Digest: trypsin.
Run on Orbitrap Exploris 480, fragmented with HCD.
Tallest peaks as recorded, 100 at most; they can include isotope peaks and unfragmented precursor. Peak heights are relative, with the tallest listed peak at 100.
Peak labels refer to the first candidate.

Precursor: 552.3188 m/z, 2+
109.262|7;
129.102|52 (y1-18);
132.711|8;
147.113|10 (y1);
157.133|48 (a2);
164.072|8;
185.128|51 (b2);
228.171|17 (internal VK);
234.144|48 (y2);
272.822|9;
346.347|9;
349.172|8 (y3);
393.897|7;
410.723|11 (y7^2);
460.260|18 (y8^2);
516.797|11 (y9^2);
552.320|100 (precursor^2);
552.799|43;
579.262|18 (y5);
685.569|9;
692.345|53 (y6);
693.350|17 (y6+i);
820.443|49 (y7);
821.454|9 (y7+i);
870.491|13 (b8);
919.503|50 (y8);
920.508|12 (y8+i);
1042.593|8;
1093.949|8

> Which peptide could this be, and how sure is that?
{"AIVKLTEDSK": 0.99}

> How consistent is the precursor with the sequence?
The theoretical m/z is 552.3190, which gives an error of -0.3 ppm.

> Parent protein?
Large ribosomal subunit protein uL23 (rplW, A0A4P9C8C2), residues 79 to 88.

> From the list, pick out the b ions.
b2 and b8.